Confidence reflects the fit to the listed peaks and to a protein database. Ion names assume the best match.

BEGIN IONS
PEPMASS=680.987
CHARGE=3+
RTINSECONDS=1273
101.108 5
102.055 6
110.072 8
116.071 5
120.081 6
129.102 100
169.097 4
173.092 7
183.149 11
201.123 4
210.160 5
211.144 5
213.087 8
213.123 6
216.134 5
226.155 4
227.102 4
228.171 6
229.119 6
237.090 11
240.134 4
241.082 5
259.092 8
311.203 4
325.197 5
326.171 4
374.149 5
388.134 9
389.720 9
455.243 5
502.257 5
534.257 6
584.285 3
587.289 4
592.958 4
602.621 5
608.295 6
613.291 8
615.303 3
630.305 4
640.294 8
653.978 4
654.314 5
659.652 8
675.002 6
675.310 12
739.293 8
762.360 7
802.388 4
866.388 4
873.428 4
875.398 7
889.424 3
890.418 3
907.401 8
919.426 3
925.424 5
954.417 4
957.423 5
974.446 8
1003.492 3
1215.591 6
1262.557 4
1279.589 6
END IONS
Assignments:
* 237.09 = y2 +M(ox)A
* 374.15 = y3 +H
* 739.29 = y6 +HNN
* 954.42 = y8 +SK
* 534.26 = y9^2 +L
* 1279.59 = y11 +PD
* 640.29 = y11^2
* 907.40 = y15^2
* 228.17 = b2 +KV
* 615.30 = b5 +EEE
* 762.36 = b6 +F
* 974.45 = b8 +PD
* 173.09 = y2-CH4SO
* 890.42 = y8-CH4SO
* 502.26 = y9-CH4SO^2
* 1215.59 = y11-CH4SO
* 1262.56 = y11-NH3
* 608.30 = y11-CH4SO^2
* 875.40 = y15-CH4SO^2
* 210.16 = b2-H2O
* 211.14 = b2-NH3
* 957.42 = b8-NH3
* 101.11 = a1
* 659.65 = precursor-CH4SO^3
* 675.31 = precursor-NH3^3
* 326.17 = PDL internal
* 388.13 = EEE internal
* 102.06 = immonium E
* 110.07 = immonium H
* 120.08 = immonium F
Putative peptide: KVEEEFPDLSKHNNHM(ox)A
ID confidence: very strong
Alternative assignments: none close
Mods: oxidation on M16
Intensity explained: 42%
Cleavages seen: 8 of 16
From protein: creatine kinase (C7ASM1)
Observed mass: 2039.939 Da

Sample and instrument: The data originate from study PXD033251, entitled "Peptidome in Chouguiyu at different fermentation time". This sample is of Siniperca chuatsi origin. The sample: material: fermented fish (Chouguiyu); treatment: spontaneous fermentation; time: 8 days fermentation; extract: peptide extract (0.01 M HCl, ethanol deproteinised). Was there a digestion step? No, the peptides were measured without protease treatment. Which instrument and fragmentation? Q Exactive HF and HCD.